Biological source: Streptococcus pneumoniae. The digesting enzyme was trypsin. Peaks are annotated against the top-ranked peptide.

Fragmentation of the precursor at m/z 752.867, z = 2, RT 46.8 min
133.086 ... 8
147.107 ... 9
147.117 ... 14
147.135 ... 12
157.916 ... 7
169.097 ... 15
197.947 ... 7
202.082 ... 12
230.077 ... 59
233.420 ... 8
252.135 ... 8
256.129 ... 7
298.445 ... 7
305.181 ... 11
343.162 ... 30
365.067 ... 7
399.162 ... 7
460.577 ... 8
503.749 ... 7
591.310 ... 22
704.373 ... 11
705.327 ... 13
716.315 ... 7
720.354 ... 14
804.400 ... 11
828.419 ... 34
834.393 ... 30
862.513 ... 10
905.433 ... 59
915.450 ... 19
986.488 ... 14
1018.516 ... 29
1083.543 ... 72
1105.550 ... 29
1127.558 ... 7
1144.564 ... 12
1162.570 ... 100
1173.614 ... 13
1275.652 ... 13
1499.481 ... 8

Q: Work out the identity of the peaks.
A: a_2 = 202.082, b_2 = 230.077, y_3 = 305.181, b_3 = 343.162, y_6 = 591.310, y_7 = 720.354, y_8 = 834.393, y_9 = 905.433, y_10 = 1018.516, y_11 = 1105.550, y_12-H2O = 1144.564, y_12 = 1162.570, y_13 = 1275.652

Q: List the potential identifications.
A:
  NDIGSLANEATNGTK	99%
Looks chimeric with: APTVPTHPSQGVPASPADEIQR, charge 3, m/z 752.38; its peaks: b_2 = 169.097, b_7 = 704.373, y_7 = 828.419, y_8 = 915.450, y_9 = 986.488, y_10 = 1083.543